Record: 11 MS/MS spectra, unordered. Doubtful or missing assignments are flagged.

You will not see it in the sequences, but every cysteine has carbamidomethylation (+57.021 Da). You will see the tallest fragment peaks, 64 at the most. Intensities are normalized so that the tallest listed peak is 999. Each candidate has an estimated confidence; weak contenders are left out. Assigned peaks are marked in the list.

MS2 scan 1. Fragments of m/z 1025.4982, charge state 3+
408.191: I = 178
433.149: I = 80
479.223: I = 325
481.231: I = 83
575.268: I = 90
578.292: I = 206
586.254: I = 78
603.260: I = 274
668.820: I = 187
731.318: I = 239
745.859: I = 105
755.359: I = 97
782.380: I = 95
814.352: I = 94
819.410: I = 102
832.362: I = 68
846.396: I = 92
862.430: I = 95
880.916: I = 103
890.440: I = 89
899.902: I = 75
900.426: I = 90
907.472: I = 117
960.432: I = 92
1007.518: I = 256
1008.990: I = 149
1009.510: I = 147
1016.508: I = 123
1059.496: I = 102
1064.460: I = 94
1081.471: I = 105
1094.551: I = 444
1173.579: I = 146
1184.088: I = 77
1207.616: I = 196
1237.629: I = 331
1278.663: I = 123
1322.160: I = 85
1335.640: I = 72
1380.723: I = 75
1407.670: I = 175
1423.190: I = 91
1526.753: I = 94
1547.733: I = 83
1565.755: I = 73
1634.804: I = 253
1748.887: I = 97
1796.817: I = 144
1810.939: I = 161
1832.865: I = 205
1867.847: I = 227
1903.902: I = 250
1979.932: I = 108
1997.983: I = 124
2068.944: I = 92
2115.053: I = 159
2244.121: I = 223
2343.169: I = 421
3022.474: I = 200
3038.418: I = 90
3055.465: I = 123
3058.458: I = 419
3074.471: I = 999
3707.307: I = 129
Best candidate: unidentified

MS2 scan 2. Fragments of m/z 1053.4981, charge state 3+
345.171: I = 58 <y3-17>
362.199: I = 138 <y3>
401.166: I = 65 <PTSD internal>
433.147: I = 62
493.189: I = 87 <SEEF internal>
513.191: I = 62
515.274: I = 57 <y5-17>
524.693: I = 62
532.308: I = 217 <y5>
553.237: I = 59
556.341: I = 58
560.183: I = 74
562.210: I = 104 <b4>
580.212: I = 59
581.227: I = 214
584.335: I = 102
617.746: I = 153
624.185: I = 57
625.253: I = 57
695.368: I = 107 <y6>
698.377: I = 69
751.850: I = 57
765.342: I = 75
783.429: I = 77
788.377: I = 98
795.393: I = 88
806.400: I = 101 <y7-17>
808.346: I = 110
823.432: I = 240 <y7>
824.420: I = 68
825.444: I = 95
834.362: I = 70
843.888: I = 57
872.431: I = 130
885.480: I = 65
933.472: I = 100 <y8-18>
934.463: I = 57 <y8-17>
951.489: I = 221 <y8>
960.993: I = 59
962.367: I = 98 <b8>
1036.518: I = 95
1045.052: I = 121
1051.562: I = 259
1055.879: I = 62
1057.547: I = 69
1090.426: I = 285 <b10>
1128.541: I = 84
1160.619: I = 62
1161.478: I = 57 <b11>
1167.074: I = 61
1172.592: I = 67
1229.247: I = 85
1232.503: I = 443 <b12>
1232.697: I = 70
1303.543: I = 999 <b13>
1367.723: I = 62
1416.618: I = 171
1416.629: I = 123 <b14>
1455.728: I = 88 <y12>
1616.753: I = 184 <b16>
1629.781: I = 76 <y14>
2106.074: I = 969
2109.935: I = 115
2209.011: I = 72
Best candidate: LQCCPTSDGAAAAILSSEEFVQQYGLQSK
Confidence in the match: 0.99
Modified residues: only the fixed ones
Elemental formula: C134H212N36O48S2
Calculated monoisotopic mass: 3157.4696 Da
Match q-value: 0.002
Protein's organism: Mus musculus

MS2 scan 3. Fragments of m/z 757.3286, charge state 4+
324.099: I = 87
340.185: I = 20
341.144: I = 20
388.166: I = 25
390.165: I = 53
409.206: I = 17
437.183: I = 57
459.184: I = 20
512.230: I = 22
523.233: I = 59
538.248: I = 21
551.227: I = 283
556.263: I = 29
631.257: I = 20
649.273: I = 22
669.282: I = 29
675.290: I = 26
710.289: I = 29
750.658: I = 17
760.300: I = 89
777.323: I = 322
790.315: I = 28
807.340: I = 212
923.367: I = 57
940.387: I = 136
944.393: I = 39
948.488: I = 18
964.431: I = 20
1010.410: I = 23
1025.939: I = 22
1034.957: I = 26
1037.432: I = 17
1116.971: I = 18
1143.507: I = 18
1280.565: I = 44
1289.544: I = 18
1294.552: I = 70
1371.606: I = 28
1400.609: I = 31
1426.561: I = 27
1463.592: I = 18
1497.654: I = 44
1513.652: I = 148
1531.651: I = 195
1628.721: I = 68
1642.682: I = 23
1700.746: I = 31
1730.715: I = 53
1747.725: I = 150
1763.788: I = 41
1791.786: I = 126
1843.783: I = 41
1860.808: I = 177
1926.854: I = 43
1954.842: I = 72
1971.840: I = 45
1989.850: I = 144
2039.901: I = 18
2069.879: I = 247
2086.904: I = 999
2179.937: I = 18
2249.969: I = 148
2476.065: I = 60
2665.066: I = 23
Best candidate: no confident match

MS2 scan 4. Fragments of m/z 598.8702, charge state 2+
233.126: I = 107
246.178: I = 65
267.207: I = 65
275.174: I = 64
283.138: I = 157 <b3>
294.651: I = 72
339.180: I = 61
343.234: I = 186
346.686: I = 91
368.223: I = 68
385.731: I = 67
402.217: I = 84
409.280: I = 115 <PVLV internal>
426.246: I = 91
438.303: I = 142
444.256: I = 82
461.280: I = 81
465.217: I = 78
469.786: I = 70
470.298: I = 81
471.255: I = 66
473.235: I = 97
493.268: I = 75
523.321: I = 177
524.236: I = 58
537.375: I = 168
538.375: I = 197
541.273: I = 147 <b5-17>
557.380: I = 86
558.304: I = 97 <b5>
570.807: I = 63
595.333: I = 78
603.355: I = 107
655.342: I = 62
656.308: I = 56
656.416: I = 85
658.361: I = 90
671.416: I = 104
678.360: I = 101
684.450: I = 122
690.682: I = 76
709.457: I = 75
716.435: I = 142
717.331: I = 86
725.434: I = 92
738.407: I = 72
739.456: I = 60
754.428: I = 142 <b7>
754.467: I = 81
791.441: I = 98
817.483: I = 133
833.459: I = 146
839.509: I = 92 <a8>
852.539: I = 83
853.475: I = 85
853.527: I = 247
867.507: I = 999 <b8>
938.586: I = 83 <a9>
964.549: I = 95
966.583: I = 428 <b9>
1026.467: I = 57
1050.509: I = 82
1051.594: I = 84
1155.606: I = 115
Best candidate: NPAFKPVLVVI
Confidence in the match: 0.95
Modified residues: none
Elemental formula: C59H97N13O13
Calculated monoisotopic mass: 1195.7329 Da
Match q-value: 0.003
Protein's organism: Mus musculus

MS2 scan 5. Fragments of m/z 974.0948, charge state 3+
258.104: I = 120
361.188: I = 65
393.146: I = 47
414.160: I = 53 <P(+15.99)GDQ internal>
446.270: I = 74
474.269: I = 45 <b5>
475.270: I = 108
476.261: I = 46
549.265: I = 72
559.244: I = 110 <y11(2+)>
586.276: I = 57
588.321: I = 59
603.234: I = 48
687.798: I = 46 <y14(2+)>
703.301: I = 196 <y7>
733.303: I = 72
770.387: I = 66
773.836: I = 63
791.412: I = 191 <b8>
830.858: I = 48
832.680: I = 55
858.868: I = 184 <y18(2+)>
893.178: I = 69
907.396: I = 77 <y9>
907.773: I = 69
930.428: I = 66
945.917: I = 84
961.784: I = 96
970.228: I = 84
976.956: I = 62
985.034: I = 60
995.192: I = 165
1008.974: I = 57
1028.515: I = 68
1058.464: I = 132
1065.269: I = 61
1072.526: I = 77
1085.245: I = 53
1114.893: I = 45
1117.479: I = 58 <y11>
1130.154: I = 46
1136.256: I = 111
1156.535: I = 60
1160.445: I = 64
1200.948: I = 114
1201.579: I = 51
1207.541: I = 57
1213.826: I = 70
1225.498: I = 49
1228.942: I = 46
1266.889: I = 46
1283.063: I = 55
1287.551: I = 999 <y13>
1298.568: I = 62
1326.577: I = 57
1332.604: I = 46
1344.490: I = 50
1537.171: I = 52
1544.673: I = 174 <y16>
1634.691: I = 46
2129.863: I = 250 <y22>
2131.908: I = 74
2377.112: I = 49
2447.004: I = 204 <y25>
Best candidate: GVIGFP(+15.99)GFP(+15.99)GDQGDP(+15.99)GSP(+15.99)GPP(+15.99)GFP(+15.99)GDDGAR
Confidence in the match: 0.35

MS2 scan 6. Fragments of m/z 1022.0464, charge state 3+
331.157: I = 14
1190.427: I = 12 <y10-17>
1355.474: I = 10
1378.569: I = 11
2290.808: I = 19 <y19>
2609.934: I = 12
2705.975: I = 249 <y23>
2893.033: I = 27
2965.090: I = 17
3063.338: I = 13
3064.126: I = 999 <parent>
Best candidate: TAGEPCASCPDHCEDGLCTNSCGHEDK
Confidence in the match: 0.60

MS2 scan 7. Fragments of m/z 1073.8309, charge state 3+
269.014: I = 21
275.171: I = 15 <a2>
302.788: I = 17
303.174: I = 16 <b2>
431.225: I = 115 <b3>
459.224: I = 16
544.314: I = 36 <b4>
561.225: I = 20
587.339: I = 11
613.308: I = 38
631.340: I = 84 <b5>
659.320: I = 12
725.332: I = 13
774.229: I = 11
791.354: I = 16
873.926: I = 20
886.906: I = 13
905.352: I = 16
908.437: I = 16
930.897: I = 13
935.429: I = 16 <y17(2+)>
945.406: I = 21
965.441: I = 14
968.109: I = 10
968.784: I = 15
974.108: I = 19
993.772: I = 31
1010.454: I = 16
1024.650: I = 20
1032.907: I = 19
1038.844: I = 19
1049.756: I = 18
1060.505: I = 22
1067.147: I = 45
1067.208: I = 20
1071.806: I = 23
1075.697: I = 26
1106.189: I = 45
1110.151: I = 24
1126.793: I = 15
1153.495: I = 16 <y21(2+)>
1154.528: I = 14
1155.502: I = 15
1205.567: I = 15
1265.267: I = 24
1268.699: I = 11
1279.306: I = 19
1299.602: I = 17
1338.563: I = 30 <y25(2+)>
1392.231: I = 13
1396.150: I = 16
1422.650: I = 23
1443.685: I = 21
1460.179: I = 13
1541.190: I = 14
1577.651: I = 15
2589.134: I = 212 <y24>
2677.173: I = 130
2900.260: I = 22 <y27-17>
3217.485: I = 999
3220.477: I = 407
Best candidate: (+26.02)-LYQLSPADSGEYVCQVAGSSHPEHEASFK
Confidence in the match: 0.30

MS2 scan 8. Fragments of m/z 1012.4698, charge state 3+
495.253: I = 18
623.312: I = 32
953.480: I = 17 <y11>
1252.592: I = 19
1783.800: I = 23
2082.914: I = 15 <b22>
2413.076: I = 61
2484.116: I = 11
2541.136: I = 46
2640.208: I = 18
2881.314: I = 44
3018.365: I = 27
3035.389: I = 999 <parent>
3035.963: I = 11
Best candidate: GHRGFSGLQGPPGSPGSPGEQGPSGASGPAGPR with a potassium ion in place of a proton (+37.956 Da) (unlocalised)
Confidence in the match: 0.40

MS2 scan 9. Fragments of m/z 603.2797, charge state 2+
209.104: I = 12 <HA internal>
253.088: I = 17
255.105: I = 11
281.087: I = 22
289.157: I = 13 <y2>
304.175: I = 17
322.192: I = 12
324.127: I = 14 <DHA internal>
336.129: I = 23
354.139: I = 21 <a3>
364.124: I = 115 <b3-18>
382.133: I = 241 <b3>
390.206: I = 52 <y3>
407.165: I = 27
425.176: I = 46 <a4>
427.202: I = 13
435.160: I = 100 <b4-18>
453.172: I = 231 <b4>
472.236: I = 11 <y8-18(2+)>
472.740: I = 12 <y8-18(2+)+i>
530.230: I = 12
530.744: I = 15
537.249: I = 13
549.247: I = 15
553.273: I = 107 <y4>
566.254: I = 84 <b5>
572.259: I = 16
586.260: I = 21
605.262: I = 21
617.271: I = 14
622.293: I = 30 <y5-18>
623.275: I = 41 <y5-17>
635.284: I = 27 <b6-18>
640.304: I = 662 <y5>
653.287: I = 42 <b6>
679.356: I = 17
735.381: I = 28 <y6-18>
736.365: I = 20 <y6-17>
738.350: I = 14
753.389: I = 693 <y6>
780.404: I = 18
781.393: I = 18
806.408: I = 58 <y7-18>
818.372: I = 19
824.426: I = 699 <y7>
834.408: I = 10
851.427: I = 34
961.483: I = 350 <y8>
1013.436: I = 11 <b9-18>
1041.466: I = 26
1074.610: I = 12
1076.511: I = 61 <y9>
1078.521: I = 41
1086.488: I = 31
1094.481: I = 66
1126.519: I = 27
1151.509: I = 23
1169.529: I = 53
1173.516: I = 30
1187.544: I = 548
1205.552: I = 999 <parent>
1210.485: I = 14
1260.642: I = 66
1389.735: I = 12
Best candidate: EDHAISYTNR
Confidence in the match: 0.99
Modified residues: none
Elemental formula: C50H76N16O19
Calculated monoisotopic mass: 1204.5473 Da
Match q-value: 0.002
Protein's organism: Mus musculus

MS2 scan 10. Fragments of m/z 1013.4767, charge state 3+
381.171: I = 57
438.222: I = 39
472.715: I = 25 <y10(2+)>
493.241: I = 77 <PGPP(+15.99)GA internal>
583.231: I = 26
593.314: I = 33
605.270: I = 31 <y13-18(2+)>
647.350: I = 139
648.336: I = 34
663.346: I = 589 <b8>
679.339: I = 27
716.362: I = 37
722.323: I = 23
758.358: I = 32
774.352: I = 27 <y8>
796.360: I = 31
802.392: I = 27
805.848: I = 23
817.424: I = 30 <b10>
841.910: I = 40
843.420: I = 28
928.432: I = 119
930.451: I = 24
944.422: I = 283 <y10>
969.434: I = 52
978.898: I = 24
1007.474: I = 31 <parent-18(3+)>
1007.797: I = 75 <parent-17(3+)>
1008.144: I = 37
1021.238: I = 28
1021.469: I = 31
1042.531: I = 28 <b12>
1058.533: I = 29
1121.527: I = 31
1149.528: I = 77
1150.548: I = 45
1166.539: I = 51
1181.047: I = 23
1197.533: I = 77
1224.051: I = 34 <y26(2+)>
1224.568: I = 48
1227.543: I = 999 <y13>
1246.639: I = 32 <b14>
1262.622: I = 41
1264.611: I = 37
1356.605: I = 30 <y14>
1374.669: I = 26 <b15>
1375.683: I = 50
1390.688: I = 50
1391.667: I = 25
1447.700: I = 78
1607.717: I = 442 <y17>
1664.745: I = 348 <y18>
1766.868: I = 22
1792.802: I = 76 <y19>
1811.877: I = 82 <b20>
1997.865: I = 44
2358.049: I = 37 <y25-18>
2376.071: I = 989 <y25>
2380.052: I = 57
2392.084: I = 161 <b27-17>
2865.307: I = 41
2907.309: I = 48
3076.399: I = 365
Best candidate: GLPGPP(+15.99)GAPGPQGFQGPPGEPGEP(+15.99)GGSGPM(+15.99)GPR
Confidence in the match: 0.15
Alternative assignments: GLPGPP(+15.99)GAPGPQGFQGPPGEPGEP(+15.99)GGSGP(+15.99)MGPR (confidence 0.05); GLPGPP(+15.99)GAPGPQGFQGPPGEPGEP(+15.99)GGSGPMGP(+15.99)R (confidence 0.05)

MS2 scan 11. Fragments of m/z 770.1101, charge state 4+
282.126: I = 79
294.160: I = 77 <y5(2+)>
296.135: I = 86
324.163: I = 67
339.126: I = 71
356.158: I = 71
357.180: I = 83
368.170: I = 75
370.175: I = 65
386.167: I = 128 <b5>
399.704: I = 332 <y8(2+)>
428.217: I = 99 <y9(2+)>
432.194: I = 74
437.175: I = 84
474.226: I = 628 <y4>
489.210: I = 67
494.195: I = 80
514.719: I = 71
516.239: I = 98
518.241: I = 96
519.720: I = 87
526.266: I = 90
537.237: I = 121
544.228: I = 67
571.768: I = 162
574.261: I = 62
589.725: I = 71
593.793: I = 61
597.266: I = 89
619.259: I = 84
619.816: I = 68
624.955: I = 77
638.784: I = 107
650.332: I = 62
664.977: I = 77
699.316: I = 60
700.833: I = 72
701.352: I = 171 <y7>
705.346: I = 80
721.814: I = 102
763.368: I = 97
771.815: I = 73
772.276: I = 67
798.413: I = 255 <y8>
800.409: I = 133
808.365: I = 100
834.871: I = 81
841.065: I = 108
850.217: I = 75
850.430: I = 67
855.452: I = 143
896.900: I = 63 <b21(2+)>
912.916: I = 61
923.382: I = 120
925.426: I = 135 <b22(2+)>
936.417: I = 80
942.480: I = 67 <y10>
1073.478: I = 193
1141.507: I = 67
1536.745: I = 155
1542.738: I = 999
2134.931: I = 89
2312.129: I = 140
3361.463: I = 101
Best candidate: GP(+15.99)SGAP(+15.99)GPDGNKGEAGAVGAP(+15.99)GSAGASGPGGLP(+15.99)GER
Confidence in the match: 0.25
Alternative assignments: GPSGAP(+15.99)GP(+15.99)DGNKGEAGAVGAP(+15.99)GSAGASGPGGLP(+15.99)GER (confidence 0.10)

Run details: The sample was sourced from Mus musculus. The study asks how loss of the transmembrane protein TMEM232 causes immotile, malformed sperm and male infertility in mice. Sperm from caudal epididymides of three Tmem232 knockout and three wild-type adult mice were compared by TMT-labelled quantitative proteomics. Digestion of the proteins employed trypsin. Analysis was carried out on timsTOF Pro. Fragment peaks have been charge-reduced to 1+ wherever their charge could be determined.